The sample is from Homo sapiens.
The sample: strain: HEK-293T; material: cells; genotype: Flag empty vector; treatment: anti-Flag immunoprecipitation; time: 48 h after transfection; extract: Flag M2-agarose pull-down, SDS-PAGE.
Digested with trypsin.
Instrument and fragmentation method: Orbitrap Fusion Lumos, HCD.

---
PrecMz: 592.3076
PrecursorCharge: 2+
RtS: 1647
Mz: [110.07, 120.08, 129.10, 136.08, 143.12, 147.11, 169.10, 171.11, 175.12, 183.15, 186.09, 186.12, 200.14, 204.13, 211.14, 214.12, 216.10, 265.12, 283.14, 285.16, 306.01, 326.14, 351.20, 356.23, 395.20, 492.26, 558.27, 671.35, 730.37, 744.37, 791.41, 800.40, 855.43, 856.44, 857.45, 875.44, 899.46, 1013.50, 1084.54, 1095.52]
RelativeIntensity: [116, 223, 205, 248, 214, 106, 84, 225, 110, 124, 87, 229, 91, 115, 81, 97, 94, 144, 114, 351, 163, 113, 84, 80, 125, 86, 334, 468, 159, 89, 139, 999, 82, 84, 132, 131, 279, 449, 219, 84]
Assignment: unidentified